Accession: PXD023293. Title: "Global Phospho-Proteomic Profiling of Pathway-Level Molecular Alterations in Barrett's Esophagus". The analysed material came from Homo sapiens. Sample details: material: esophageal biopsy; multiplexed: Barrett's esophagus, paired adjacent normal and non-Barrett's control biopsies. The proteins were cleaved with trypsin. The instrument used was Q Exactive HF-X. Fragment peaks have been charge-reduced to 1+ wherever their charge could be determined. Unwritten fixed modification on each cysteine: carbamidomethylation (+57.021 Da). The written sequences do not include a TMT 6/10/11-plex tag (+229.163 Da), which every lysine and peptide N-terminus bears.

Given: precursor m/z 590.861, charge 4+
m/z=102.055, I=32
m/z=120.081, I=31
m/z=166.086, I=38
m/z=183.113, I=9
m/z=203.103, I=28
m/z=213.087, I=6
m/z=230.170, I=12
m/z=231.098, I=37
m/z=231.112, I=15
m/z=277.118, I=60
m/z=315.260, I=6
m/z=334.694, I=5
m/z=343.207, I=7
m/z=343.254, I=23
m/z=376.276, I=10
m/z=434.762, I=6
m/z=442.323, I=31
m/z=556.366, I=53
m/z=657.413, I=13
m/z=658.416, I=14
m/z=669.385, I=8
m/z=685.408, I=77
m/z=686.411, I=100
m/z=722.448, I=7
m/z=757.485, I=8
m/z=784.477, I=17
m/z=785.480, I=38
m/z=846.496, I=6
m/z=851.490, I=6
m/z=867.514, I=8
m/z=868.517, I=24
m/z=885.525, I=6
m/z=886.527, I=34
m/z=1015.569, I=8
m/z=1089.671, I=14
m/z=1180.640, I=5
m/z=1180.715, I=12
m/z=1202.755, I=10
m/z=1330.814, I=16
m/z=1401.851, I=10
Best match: LKPEYLQALPEMLK
Match confidence: fairly confident, 90%
Also possible: none in contention
Mods: only the fixed ones | Elemental formula: C102[13C]12H189N20[15N]3O27S | Monoisotopic mass: 2359.4158 Da | Bond coverage: 7 of 13 | Protein match: Glutathione S-transferase Mu 2 (GSTM2, P28161) | Observed mass: 2359.415 Da
Interpreted peaks:
376.276: y1
846.496: y5
343.254: b1
1089.671: b5
1202.755: b6
1330.814: b7
1401.851: b8
315.260: a1
1180.715: precursor^2
102.055: imm(E)
230.170: tag ion